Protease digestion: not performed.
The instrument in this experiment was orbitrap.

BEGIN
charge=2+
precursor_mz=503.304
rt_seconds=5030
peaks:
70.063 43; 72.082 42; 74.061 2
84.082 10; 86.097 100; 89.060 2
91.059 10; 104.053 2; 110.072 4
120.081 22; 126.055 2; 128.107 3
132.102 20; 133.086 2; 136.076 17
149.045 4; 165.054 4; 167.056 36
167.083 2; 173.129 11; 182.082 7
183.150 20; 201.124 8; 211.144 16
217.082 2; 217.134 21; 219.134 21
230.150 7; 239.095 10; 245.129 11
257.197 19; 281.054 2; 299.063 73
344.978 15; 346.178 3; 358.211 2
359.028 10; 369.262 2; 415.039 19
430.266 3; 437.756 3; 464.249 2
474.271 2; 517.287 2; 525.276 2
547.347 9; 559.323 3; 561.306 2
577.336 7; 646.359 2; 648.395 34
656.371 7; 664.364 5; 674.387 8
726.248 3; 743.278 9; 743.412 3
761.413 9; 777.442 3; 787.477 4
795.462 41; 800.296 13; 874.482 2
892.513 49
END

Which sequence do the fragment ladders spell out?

Taking the precursor at m/z 503.304 with its charge of 2+, we get a neutral mass of 1004.593 Da.

The y series is read from the C-terminus and starts from water plus a proton (19.018):
y1 132.102: +113.084 = L/I
y2 219.134: +87.032 = S
y 547.347: +328.213 = a gap, not read here
y 648.395: +101.048 = T
y 795.462: +147.067 = F
y 892.513: +97.051 = P
Delta mass, final y ion to intact peptide (MH+): 113.09 = L/I

b ions read from the N-terminal end; the starting point is a proton (1.007):
b2 211.144: +210.137 = a gap that fits L/I + P (order open)
b3 358.211: +147.067 = F
b 674.387: +316.176 = a gap, not read here
b 787.477: +113.090 = L/I
Step from the final b ion to the whole peptide (MH+ - H2O): 200.11 = a gap that fits L/I + S, or T + V (order open)

Joining the ladders at b 674.387 and y 547.347: 215.13 = a gap that fits K + S (order open)

Result: LPFT(215.13 Da)LSL, incomplete where a mass is shown. Read L as L or I.

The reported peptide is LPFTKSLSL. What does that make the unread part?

The gap of 215.13 is KS, calculated 215.127.
The peptide's calculated mass is 1004.591 Da.

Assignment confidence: firm
Peaks accounted for: imm(P) 70.063, imm(T) 74.061, imm(K-NH3) 84.082, imm(L/I) 86.097, imm(F) 120.081, y1 132.102, a2 183.150, y2-H2O 201.124, b2 211.144, internal PF-CO 217.134, y2 219.134, internal TK 230.150, internal PF 245.129, internal PFT 346.178, b3 358.211, internal TKSL 430.266, b8^2 437.756, internal FTKS 464.249, internal PFTK 474.271, y5 547.347, internal PFTKS 561.306, y6 648.395, b6-H2O 656.371, b6 674.387, y7-H2O 777.442, b7 787.477, y7 795.462, y8 892.513